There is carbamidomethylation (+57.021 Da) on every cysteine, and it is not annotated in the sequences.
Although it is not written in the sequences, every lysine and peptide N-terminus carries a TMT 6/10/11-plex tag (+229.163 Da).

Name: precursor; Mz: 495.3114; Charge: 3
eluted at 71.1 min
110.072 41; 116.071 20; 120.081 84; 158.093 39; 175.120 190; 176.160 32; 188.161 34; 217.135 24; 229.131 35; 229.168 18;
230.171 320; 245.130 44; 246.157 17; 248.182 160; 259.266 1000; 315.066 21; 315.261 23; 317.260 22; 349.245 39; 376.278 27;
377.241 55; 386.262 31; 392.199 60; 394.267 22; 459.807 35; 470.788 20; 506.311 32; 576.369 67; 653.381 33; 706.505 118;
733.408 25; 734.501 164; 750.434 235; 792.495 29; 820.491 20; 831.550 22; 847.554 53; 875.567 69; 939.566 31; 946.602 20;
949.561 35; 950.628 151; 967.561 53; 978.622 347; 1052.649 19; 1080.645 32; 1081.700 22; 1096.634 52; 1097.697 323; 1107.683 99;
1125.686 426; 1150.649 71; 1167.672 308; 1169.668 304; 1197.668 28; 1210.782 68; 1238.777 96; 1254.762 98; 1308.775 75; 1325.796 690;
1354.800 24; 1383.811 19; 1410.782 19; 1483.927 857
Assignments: 120.081 [F immonium]; 158.093 [y1-17]; 175.120 [y1]; 229.131 [y2-17]; 230.171 [intact tag]; 246.157 [y2]; 349.245 [a1]; 377.241 [b1]; 392.199 [int PFF]; 506.311 [y4]; 653.381 [y5]; 706.505 [a2]; 733.408 [y6-17]; 734.501 [b2]; 750.434 [y6]; 831.550 [b3]; 950.628 [a4]; 978.622 [b4]; 1097.697 [a5]; 1107.683 [y7]; 1125.686 [b5]; 1210.782 [a6]; 1238.777 [b6]; 1483.927 [parent]
Top candidate: FKPFFIAR
Estimated confidence: confident, 99%
Formula: C69[13C]8H116N14[15N]2O13
Calculated monoisotopic mass: 1482.9117 Da
Matched intensity: 51%
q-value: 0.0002
Measured neutral mass: 1482.912 Da

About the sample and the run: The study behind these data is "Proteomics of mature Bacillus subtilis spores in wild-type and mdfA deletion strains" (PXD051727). The analysed material came from Bacillus subtilis PY79. The sample: strain: PY79; material: mature spores; extract: high pH reversed-phase peptide fraction; fraction: 8. Digestion enzyme: trypsin. Note that the instrument was Orbitrap Fusion.